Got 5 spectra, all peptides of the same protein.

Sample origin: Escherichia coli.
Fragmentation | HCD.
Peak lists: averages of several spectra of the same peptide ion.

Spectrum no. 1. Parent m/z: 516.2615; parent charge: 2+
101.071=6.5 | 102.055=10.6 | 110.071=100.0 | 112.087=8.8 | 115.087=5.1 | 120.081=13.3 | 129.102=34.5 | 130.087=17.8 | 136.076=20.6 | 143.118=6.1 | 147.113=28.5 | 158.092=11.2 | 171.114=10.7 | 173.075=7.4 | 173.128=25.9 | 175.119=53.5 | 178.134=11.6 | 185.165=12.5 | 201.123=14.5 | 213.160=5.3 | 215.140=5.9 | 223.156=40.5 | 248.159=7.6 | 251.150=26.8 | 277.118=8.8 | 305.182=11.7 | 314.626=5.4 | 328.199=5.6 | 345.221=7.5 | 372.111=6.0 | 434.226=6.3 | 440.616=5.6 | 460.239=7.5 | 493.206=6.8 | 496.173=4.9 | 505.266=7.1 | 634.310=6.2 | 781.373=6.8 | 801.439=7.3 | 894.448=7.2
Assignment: HLFEAEGTK
Match confidence: 99%
Fragment matches:
110.071 imm H
223.156 a2
129.102 y1-H2O
147.113 y1
251.150 b2
130.087 y1-NH3
120.081 imm F
305.182 y3
102.055 imm E
277.118 int. FE
248.159 y2
894.448 y8
505.266 y5
781.373 y7
434.226 y4
634.310 y6

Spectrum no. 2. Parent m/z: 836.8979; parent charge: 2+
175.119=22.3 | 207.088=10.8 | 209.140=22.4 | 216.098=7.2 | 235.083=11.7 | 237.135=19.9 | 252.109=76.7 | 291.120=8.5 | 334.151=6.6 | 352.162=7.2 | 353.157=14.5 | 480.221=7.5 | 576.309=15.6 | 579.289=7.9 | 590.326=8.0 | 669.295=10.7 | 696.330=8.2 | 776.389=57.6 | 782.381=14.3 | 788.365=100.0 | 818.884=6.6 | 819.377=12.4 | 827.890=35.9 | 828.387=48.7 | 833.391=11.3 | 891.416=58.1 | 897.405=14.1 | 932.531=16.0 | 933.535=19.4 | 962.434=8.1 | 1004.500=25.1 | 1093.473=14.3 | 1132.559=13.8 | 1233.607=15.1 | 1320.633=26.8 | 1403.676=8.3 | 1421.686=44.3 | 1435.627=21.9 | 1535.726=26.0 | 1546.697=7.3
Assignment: HNTSTQLN(deam)GENSTLR
Match confidence: 99%
Fragment matches:
252.109 b2
891.416 y8
776.389 y7
828.387 p-NH3^2
1421.686 y13
827.890 p-H2O^2
1320.633 y12
1535.726 y14
1004.500 y9
175.119 y1
1233.607 y11
353.157 b3
782.381 b7
897.405 b8
1132.559 y10
235.083 b2-NH3
669.295 b6
1403.676 y13-H2O
590.326 y5
216.098 int. NT

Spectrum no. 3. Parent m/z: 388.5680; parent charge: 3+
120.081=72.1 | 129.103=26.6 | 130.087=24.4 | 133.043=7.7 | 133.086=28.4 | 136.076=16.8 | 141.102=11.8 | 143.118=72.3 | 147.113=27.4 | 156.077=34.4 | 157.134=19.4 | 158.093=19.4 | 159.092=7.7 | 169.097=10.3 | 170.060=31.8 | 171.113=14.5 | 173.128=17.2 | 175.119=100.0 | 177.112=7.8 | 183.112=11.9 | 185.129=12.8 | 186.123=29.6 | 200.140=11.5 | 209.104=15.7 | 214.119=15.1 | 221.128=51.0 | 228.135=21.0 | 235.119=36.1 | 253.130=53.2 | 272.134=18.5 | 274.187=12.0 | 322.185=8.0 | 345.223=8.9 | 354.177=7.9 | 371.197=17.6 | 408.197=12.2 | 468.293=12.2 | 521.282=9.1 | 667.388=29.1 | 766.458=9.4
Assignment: GLINVAQHAIK
Match confidence: 99%
Fragment matches:
143.118 a2
667.388 y6
147.113 y1
129.103 y1-H2O
130.087 y1-NH3
171.113 b2
468.293 y4
766.458 y7

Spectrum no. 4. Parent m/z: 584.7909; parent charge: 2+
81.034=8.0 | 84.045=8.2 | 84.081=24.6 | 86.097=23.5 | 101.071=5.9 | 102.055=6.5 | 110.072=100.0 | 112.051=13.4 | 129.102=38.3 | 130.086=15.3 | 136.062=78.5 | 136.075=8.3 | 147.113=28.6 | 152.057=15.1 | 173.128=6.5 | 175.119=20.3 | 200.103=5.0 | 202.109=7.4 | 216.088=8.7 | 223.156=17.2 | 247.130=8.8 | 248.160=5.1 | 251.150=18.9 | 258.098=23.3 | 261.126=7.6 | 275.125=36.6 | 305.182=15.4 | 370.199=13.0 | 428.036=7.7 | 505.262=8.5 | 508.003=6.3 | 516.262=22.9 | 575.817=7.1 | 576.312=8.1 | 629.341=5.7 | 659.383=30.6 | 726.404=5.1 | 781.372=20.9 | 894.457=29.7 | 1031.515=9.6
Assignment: HHLFEAEGTK
Match confidence: 99%
Fragment matches:
110.072 imm H
129.102 y1-H2O
275.125 b2
894.457 y8
147.113 y1
84.081 imm K-NH3
86.097 imm L/I
516.262 y9^2
781.372 y7
251.150 int. HL
223.156 int. HL-CO
305.182 y3
130.086 y1-NH3
370.199 b3-H2O
1031.515 y9
247.130 a2
505.262 y5
84.045 imm E-H2O
102.055 imm E
248.160 y2

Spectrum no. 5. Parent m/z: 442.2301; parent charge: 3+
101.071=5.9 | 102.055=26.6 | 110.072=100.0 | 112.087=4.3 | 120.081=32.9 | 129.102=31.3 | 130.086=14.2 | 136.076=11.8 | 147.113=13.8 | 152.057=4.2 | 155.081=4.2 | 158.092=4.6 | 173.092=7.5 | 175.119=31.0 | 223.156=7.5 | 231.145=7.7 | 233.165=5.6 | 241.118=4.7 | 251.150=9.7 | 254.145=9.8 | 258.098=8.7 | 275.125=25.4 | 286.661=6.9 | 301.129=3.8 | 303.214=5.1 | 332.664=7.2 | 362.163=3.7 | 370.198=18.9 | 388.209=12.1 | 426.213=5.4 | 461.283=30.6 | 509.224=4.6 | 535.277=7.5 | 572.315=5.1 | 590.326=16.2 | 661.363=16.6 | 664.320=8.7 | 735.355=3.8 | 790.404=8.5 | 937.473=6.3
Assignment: HHLFEAEGTKR
Match confidence: 99%
Fragment matches:
110.072 imm H
120.081 imm F
175.119 y1
461.283 y4
102.055 imm E
275.125 b2
370.198 b3-H2O
661.363 y6
590.326 y5
388.209 b3
251.150 int. HL
664.320 b5
790.404 y7
231.145 y4^2
535.277 b4
223.156 int. HL-CO
332.664 b5^2
286.661 y5-H2O^2
937.473 y8
303.214 y2
572.315 y5-H2O
158.092 y1-NH3
112.087 imm R-NH3
735.355 b6

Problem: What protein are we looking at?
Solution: Iron-sulfur cluster assembly protein SufD (sufD, P77689).

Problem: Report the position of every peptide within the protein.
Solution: HHLFEAEGTK (15-24), HHLFEAEGTKR (15-25), HLFEAEGTK (16-24), HNTSTQLNGENSTLR (255-269), GLINVAQHAIK (315-325).

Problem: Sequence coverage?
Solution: That is 37 of 423 residues, so 9%.